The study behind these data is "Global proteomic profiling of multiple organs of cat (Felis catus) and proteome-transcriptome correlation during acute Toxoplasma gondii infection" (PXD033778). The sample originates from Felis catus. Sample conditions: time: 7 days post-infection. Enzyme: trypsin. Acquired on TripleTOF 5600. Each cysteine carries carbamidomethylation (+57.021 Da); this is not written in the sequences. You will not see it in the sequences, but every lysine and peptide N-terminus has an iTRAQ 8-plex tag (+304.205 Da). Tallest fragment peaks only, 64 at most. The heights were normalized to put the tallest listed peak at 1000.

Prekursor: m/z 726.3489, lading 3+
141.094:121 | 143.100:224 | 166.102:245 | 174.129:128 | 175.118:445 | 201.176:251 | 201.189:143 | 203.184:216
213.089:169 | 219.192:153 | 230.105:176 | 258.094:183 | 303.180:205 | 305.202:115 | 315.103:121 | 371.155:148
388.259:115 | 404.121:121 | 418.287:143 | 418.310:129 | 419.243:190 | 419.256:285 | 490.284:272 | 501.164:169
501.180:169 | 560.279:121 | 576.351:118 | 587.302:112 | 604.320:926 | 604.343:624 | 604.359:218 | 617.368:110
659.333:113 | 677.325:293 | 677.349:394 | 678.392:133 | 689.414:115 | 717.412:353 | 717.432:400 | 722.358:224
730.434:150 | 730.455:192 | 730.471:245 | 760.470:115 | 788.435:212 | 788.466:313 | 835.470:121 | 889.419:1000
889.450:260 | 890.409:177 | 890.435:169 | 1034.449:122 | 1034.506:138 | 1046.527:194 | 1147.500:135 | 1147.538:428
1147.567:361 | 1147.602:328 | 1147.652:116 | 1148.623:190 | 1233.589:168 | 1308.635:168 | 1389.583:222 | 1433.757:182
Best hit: NANLAPCGADPDASWGTR (prob. 0.90)
Modified residues: only the fixed ones | Backbone bonds with an ion: 8 of 17 | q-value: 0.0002 | Protein: LIM zinc-binding domain-containing protein (ELAPOR2, A0ABI7ZGI5) | Location: 853-870 | Precursor neutral mass: 2176.025 Da
Fragment ions: 175.118 is y1, 677.325 is y6, 889.419 is y8, 1389.583 is y13, 419.256 is b1, 490.284 is b2, 604.343 is b3, 717.412 is b4, 788.466 is b5, 659.333 is y6-H2O, 587.302 is b3-NH3, 576.351 is a3, 371.155 is int. PDAS, 404.121 is int. CGAD